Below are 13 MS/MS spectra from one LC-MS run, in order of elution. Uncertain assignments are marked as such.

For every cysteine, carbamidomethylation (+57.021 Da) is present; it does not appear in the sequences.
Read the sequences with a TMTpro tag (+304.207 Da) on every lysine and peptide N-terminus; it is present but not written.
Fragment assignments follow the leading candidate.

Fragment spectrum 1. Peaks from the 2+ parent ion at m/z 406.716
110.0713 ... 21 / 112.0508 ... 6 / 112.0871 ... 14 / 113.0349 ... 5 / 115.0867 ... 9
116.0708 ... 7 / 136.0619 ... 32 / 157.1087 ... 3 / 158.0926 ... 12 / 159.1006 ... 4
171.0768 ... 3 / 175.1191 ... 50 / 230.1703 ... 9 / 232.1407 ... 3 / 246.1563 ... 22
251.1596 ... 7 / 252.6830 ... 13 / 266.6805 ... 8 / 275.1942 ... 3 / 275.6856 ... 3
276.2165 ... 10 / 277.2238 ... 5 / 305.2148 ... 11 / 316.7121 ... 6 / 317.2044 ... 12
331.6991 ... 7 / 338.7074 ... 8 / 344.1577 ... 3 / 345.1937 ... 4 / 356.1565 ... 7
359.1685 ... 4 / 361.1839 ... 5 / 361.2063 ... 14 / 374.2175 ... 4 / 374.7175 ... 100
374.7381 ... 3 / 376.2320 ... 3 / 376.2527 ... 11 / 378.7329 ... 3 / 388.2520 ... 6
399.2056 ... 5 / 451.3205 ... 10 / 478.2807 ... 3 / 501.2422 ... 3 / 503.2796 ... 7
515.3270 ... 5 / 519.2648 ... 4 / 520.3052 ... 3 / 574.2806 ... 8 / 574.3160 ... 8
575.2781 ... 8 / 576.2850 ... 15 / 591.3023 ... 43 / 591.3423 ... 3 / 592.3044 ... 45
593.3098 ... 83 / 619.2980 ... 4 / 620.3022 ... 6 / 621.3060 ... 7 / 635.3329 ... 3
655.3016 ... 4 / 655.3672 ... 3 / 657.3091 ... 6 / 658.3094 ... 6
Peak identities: none
Best candidate: no reliable match

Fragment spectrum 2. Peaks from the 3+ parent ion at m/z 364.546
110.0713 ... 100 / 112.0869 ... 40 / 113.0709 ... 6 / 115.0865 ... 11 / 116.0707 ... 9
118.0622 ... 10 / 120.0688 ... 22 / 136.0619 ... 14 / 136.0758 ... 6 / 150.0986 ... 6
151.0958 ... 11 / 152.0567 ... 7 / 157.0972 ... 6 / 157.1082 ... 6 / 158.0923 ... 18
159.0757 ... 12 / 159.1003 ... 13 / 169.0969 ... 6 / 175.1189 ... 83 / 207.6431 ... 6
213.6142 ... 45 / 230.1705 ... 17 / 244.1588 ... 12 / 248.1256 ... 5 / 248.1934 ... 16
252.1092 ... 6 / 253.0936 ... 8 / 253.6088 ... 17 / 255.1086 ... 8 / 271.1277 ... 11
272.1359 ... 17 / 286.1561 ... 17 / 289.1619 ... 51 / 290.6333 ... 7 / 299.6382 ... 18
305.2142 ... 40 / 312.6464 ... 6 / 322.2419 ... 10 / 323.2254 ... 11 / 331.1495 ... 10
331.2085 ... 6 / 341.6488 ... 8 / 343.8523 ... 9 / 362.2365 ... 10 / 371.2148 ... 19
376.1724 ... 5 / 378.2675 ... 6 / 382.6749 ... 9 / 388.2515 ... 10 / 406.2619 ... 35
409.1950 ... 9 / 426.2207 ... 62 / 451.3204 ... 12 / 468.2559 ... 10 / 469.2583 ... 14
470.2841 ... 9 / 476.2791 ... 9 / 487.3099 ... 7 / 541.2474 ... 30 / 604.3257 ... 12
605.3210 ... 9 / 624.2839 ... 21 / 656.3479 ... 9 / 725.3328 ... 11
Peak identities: none
Best candidate: no confident match

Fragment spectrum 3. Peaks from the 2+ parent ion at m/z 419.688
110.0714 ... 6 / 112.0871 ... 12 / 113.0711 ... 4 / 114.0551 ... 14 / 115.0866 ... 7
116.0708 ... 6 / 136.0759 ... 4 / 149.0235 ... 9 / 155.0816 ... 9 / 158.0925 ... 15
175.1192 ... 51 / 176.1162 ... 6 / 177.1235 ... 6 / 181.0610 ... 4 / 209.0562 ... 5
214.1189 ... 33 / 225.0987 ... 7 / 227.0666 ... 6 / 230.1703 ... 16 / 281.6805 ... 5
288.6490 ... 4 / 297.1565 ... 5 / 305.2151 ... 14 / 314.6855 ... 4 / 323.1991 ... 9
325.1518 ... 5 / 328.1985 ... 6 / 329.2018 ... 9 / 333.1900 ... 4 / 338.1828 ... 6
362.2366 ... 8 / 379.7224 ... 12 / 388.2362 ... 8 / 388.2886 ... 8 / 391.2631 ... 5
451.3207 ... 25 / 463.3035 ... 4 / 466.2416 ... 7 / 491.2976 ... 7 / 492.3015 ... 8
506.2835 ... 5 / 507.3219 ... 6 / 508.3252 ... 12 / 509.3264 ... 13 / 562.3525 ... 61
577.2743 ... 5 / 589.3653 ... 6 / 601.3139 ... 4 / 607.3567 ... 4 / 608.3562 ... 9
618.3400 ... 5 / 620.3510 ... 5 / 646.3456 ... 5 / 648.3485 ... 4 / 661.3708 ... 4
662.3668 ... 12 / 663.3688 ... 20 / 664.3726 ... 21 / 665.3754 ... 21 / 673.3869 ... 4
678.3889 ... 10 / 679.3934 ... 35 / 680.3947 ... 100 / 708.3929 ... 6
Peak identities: none
Best candidate: no peptide assigned

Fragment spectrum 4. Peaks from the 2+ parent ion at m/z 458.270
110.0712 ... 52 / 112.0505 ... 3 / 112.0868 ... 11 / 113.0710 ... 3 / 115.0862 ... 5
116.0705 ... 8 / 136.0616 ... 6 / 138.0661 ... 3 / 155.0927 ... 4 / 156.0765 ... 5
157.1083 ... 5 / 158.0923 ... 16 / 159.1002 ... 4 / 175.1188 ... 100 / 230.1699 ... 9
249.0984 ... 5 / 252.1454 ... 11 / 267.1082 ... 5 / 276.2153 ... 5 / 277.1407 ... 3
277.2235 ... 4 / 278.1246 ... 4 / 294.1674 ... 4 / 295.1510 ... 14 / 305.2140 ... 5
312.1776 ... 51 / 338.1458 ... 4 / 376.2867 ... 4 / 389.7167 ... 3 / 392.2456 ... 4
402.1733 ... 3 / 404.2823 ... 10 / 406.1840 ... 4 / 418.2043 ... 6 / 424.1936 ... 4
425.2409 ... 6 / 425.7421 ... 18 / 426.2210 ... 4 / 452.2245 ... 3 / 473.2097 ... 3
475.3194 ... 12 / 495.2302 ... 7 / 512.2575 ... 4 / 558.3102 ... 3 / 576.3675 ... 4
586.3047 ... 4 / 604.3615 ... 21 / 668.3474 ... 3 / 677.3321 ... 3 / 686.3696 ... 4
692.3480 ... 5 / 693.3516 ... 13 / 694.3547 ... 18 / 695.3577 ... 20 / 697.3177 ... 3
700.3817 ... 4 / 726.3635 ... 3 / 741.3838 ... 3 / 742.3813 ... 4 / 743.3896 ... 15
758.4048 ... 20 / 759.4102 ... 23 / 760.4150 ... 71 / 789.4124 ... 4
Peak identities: none
Best candidate: none found

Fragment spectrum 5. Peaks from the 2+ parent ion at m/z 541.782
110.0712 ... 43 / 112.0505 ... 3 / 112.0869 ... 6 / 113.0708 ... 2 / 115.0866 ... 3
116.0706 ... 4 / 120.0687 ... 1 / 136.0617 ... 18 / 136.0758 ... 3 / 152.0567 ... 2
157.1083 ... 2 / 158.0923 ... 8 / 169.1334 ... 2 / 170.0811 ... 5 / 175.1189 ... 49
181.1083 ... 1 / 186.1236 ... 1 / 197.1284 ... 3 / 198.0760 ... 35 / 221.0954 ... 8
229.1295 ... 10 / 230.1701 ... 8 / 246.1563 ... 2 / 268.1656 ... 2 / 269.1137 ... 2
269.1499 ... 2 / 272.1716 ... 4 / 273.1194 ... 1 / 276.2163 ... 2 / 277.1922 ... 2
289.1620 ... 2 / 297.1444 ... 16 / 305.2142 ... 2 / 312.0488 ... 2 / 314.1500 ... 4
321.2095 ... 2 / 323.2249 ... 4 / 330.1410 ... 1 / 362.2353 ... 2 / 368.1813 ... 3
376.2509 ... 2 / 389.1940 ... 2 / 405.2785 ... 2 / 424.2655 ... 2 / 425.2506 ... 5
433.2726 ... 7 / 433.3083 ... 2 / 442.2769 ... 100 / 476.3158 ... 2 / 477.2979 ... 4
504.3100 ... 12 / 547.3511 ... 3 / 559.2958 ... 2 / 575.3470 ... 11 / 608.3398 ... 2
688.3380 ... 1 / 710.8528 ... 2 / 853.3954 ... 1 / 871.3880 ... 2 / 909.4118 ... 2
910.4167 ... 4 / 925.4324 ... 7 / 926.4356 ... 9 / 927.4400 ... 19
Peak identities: 175.12 -> y1 +R | 376.25 -> b1 +A | 477.30 -> b2 +T | 608.34 -> b3 +M | 157.11 -> y1-H2O | 158.09 -> y1-NH3 | 273.12 -> y2-NH3 | 330.14 -> y3-NH3 | 112.09 -> imm(R-NH3) | 305.21 -> whole tag
Best candidate: ATMQGDR (prob. 0.40)

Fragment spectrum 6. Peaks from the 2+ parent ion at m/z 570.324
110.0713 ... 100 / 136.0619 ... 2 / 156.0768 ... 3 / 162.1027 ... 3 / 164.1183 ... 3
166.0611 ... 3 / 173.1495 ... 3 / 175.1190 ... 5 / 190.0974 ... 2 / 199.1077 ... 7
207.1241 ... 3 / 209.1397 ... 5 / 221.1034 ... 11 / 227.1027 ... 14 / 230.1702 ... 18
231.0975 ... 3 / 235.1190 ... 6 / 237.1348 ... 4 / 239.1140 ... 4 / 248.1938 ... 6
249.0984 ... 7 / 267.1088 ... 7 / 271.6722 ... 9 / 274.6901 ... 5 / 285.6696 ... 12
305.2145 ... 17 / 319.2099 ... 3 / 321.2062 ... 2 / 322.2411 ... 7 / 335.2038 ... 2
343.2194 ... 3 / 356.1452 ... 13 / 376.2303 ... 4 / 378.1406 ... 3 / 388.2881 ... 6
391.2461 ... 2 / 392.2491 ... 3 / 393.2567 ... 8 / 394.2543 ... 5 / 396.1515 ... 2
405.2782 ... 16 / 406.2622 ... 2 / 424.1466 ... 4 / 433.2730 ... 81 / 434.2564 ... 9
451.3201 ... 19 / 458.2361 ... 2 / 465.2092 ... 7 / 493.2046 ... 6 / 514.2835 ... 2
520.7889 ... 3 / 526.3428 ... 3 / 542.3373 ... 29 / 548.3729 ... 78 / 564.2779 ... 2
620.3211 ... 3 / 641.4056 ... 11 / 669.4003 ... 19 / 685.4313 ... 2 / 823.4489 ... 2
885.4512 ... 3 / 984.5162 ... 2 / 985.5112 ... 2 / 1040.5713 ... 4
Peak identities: none
Best candidate: none found

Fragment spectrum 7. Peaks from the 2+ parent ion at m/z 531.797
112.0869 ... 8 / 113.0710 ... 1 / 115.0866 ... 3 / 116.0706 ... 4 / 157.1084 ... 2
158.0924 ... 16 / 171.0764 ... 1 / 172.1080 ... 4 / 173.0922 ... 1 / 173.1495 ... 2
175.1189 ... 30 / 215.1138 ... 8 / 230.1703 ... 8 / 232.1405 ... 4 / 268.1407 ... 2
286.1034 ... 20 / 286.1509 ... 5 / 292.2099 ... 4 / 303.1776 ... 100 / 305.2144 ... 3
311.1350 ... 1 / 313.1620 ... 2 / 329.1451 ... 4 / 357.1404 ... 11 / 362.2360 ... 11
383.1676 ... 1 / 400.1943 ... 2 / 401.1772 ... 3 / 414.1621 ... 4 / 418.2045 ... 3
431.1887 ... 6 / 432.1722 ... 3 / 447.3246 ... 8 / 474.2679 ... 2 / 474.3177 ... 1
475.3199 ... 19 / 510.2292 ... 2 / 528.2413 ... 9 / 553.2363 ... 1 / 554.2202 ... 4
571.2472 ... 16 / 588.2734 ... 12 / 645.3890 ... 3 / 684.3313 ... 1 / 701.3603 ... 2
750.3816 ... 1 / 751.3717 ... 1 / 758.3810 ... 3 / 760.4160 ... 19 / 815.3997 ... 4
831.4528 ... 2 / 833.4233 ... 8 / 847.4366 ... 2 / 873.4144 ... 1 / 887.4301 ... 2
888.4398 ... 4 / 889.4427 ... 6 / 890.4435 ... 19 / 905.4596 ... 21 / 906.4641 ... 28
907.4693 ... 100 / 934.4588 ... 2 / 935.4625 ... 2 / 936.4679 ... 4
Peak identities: none
Best candidate: unknown

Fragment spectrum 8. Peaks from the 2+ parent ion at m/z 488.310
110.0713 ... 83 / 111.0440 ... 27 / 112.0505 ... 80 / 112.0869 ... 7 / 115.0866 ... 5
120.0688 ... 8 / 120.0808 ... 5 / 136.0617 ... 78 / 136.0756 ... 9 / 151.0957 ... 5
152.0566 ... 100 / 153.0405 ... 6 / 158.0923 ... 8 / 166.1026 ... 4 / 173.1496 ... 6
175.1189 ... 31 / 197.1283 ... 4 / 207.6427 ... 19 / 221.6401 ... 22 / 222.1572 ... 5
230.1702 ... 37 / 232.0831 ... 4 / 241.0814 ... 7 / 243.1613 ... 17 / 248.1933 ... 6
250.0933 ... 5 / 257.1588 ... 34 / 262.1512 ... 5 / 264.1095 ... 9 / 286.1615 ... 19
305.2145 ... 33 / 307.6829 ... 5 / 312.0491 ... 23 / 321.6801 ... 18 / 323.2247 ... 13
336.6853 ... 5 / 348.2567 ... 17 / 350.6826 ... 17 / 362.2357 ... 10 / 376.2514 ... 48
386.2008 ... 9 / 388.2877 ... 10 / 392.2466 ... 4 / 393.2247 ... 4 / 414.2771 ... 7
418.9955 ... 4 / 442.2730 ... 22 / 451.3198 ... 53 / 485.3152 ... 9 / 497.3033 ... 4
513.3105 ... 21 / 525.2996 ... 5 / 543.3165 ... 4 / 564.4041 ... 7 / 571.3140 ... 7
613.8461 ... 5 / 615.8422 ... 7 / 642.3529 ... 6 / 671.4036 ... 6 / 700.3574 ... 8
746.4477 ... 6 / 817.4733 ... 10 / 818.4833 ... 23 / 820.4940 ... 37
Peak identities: none
Best candidate: not identified

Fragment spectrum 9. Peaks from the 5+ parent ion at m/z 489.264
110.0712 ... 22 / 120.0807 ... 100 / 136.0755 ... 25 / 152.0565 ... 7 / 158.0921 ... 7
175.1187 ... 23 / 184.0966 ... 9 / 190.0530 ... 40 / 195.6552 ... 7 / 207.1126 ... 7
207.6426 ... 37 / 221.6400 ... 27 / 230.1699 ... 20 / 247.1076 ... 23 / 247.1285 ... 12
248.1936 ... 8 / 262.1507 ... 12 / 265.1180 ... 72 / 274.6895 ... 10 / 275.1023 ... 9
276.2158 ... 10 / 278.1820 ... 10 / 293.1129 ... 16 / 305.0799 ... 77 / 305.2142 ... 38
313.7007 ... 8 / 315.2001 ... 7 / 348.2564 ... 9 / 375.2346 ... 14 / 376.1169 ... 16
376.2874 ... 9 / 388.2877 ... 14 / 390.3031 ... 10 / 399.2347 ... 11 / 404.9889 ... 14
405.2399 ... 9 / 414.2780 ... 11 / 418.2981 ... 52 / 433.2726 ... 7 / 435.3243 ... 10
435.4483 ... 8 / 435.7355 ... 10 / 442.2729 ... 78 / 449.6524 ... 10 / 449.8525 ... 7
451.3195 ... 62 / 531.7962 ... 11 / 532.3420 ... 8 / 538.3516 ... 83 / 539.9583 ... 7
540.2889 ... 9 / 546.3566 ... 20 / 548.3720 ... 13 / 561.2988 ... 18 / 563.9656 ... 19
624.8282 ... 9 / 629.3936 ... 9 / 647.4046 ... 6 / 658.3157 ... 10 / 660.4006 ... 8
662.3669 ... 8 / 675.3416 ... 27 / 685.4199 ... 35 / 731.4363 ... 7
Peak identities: none
Best candidate: no reliable match

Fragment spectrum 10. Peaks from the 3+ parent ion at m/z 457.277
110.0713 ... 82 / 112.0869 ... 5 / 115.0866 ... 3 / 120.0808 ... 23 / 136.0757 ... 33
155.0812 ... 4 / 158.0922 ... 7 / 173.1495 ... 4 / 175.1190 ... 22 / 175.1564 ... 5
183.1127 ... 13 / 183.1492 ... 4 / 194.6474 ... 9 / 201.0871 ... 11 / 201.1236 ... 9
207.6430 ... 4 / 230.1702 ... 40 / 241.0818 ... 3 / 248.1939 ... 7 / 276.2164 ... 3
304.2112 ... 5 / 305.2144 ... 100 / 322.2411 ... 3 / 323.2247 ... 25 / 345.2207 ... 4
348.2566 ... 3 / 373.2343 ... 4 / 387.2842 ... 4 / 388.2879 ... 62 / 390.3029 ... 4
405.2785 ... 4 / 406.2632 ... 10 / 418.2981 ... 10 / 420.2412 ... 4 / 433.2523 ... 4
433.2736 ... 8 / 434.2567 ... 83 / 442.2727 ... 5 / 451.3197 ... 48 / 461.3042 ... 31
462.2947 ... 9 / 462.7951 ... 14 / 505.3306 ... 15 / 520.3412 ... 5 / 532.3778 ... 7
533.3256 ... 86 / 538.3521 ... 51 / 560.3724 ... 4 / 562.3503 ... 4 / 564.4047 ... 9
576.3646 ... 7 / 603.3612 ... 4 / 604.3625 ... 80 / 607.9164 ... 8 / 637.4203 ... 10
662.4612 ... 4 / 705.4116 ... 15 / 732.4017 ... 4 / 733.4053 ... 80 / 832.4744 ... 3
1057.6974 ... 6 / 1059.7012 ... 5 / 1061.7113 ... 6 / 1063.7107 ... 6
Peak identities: 451.32 -> y1 +K | 538.35 -> y2 +S | 637.42 -> y3 +V | 418.30 -> b1 +L | 533.33 -> b2 +D | 604.36 -> b3 +A | 733.41 -> b4 +E | 832.47 -> b5 +V | 520.34 -> y2-H2O | 390.30 -> a1 | 505.33 -> a2 | 576.36 -> a3 | 705.41 -> a4 | 305.21 -> whole tag
Best candidate: LDAEVSK (prob. 0.90)

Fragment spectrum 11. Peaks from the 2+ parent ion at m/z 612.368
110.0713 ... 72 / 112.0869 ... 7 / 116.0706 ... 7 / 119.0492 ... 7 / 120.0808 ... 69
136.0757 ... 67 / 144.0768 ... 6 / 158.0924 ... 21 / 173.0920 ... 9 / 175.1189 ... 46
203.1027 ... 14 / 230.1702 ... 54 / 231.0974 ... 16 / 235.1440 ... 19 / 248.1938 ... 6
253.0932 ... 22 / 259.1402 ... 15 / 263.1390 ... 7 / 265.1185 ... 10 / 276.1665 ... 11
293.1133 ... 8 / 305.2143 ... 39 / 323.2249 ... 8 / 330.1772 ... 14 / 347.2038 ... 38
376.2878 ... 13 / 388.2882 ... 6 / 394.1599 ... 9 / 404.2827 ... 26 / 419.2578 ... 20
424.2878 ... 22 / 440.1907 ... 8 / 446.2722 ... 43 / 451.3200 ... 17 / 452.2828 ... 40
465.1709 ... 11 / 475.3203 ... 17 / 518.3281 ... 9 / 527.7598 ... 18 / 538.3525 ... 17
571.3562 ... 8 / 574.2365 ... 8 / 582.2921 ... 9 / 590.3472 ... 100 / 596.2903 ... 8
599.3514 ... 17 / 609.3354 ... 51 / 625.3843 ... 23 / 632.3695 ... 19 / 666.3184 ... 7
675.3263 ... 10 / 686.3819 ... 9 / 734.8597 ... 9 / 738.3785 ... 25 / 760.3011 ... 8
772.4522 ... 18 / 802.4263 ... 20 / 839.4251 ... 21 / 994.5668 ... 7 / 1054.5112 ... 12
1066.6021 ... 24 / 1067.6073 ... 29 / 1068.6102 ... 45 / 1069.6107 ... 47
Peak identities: 175.12 -> y1 +R | 538.35 -> y4 +HLL | 625.38 -> y5 +S | 772.45 -> y6 +F | 452.28 -> b1 +F | 599.35 -> b2 +F | 686.38 -> b3 +S | 158.09 -> y1-NH3 | 424.29 -> a1 | 571.36 -> a2 | 110.07 -> imm(H) | 112.09 -> imm(R-NH3) | 120.08 -> imm(F) | 305.21 -> whole tag
Best candidate: FFSHLLR (prob. 0.25)
Likely co-fragmented peptide: VADPDHDHTGFLTEYVATR, 4+, precursor 612.81. Ions: 276.17 -> y2 | 347.20 -> y3 | 446.27 -> y4 | 475.32 -> b2 | 590.35 -> b3 | 609.34 -> y5 | 738.38 -> y6 | 802.43 -> b5 | 839.43 -> y7 | 1054.51 -> b7

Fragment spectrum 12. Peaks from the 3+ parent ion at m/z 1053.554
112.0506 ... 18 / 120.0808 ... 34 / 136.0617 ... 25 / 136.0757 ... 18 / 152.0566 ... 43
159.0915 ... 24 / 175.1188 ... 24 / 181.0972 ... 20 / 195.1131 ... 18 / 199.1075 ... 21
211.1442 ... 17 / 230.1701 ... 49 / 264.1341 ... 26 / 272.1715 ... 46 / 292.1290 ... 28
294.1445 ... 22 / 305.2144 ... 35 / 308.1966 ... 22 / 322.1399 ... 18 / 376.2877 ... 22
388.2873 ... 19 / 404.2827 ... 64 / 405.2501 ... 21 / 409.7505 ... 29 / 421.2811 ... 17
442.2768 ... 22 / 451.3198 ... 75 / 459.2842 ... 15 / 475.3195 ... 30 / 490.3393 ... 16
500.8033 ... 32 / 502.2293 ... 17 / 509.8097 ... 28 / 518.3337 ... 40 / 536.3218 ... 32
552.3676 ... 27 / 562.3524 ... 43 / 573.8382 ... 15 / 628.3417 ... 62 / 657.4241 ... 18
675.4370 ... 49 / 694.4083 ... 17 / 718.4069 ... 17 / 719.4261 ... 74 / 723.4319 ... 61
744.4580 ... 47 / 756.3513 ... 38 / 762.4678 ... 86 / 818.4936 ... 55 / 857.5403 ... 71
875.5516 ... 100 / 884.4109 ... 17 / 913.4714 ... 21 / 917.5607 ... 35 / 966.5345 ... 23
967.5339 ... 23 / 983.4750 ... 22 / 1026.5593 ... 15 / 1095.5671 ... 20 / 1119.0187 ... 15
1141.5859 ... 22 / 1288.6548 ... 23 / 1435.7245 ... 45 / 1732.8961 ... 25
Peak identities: none
Best candidate: unknown

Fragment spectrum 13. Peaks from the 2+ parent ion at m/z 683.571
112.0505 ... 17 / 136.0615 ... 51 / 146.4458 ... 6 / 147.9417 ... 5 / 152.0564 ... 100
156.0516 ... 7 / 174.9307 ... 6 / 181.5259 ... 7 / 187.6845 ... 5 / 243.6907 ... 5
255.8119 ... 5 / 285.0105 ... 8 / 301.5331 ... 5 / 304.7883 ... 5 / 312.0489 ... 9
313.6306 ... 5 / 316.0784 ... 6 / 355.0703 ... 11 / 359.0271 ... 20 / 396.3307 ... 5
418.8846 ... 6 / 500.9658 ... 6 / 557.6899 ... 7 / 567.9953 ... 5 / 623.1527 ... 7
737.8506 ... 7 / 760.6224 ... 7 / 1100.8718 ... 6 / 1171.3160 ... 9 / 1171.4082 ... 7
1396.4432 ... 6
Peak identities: none
Best candidate: no reliable match

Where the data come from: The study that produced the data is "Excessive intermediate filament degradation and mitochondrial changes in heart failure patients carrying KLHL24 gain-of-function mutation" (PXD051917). Sample organism: Homo sapiens. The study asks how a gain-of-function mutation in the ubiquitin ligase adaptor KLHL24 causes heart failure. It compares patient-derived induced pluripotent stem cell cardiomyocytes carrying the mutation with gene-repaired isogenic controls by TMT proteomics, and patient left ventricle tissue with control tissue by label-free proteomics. enzyme=trypsin. Tandem mass spectra were obtained on Orbitrap Exploris 480 by means of HCD fragmentation.